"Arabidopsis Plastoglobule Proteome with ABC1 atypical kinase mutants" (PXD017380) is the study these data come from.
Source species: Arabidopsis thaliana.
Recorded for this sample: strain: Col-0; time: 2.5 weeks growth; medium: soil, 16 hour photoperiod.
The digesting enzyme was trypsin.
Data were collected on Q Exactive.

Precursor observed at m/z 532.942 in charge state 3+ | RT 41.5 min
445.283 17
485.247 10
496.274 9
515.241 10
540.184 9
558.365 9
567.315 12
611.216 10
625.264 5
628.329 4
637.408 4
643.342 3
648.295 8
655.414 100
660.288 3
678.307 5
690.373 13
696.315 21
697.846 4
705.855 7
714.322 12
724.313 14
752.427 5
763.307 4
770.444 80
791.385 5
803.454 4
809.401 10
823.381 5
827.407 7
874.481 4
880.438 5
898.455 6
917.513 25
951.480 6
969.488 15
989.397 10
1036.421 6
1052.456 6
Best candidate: ALDSQIAALSEDIVK, carrying an aluminium ion in place of three protons (+23.958 Da) at an undetermined site - 0.40
Observed mass: 1595.804 Da
Ions assigned:
485.247 y9 2+
515.241 b5
628.329 b6
696.315 y6-H2O
697.846 y13-H2O 2+
714.322 y6
809.401 y7-H2O
827.407 y7
880.438 y8-H2O
898.455 y8
951.480 y9-H2O
969.488 y9